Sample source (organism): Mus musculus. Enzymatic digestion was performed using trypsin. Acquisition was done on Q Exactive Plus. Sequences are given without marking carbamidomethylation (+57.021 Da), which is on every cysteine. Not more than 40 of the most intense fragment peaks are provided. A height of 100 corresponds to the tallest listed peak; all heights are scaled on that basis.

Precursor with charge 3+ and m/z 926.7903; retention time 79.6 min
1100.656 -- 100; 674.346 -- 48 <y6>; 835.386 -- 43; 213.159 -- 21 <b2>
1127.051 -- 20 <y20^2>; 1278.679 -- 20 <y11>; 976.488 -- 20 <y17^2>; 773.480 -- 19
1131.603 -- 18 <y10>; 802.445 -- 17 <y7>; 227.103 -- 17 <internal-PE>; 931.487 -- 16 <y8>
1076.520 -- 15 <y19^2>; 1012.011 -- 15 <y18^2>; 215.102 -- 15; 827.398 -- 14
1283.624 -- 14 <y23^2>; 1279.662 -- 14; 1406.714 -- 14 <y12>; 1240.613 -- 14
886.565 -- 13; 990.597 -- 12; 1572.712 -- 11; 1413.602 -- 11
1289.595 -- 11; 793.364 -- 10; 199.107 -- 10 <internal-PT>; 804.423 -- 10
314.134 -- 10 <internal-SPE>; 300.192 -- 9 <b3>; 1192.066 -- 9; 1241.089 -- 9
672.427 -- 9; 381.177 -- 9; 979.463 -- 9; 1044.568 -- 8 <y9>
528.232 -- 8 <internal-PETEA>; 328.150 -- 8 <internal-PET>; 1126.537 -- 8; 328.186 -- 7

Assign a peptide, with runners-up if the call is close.
- LVSPETEASEESLQFSLEKPTTAER 0.99

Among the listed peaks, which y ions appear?
y6, y7, y8, y9, y10, y11, y12, y17, y18, y19, y20 and y23.

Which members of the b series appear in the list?
b2 and b3.

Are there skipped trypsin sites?
None present.

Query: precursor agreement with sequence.
Error in ppm: -4.2 (calculated m/z 926.7942).